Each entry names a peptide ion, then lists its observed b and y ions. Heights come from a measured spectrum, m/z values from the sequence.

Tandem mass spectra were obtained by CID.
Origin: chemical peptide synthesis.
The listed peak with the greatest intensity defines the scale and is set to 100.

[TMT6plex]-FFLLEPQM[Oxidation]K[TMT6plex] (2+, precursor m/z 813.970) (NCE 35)
376.276 7 y1
377.239 16 b1
523.311 4 y2
524.307 19 b2
637.391 35 b3
651.370 2 y3
748.422 72 y4
750.475 45 b4
877.465 21 y5
879.518 100 b5
976.570 1 b6
990.549 19 y6
1103.633 11 y7
1104.629 7 b7
1250.702 12 y8
1251.665 7 b8

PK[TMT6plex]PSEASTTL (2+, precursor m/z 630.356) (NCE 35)
233.150 9 y2
334.197 3 y3
384.726 27 b5^2
420.245 16 b6^2
421.229 3 y4
455.318 84 b2
463.761 24 b7^2
492.266 8 y5
514.285 32 b8^2
552.371 4 b3
564.809 100 b9^2
581.829 8 y9^2
621.309 57 y6
639.403 9 b4
708.341 2 y7
768.445 22 b5
805.394 80 y8
839.482 30 b6
926.514 20 b7
1027.562 15 b8

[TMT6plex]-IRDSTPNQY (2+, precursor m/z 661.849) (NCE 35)
310.140 4 y2
343.254 2 b1
401.735 3 b5^2
424.183 3 y3
450.261 1 b6^2
499.355 8 b2
507.283 22 b7^2
521.235 31 y4
571.312 100 b8^2
614.382 41 b3
622.283 5 y5
701.414 5 b4
709.315 4 y6
802.462 18 b5
980.443 4 y8
1013.558 17 b7
1141.616 2 b8

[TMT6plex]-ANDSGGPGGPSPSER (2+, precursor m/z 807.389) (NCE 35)
301.207 5 b1
415.250 6 b2
488.246 8 y4
530.277 93 b3
575.278 1 y5
617.309 5 b4
672.331 6 y6
674.331 5 b5
729.353 7 y7
731.352 15 b6
786.374 5 y8
828.405 1 b7
883.427 11 y9
885.426 9 b8
940.448 6 y10
942.448 11 b9
997.470 9 y11
1039.501 1 b10
1084.502 100 y12
1126.533 16 b11
1199.529 5 y13
1310.617 2 b13
1313.572 8 y14
1439.660 13 b14

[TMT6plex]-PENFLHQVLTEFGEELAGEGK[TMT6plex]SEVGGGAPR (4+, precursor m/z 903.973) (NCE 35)
327.223 1 b1
343.209 6 y3
400.230 3 y4
456.266 4 b2
457.252 4 y5
458.251 2 y12^3
477.258 1 y13^3
484.264 19 b6^2
500.937 2 y14^3
514.273 7 y6
548.293 86 b7^2
570.308 8 b3
593.841 3 y10^2
597.827 73 b8^2
613.342 7 y7
622.351 16 y11^2
624.660 2 y17^3
643.667 2 y18^3
654.369 46 b9^2
686.873 9 y12^2
692.690 5 y19^3
704.893 12 b10^2
715.383 51 y13^2
717.377 13 b4
735.704 5 y20^3
742.384 5 y8
750.902 22 y14^2
769.414 37 b11^2
807.082 10 y22^3
807.444 27 y15^2
829.416 34 y9
830.461 47 b5
840.104 8 y23^3
842.948 30 b12^2
871.965 66 y16^2
882.791 92 y24^3
928.825 24 b21^3
935.980 6 b14^2
936.487 34 y17^2
957.836 5 b22^3
964.997 89 y18^2
966.172 16 y26^3
967.520 19 b6
1000.502 30 b15^2
1015.194 7 y27^3
1033.873 7 b24^3
1038.532 94 y19^2
1052.880 9 b25^3
1053.209 5 y28^3
1057.044 18 b16^2
1071.887 3 b26^3
1090.894 8 b27^3
1092.562 40 b17^2
1095.578 6 b7
1103.053 39 y20^2
1114.573 9 b28^3
1121.073 9 b18^2
1146.924 10 b29^3
1153.577 74 y21^2
1185.594 15 b19^2
1186.674 2 y10
1194.647 8 b8
1210.119 100 y22^2
1214.105 4 b20^2
1243.696 6 y11
1259.653 47 y23^2
1307.731 5 b9
1323.682 26 y24^2
1372.738 1 y12
1392.212 3 y25^2
1392.734 6 b21^2
1429.760 2 y13
1500.797 1 y14
1537.821 2 b11
1613.881 2 y15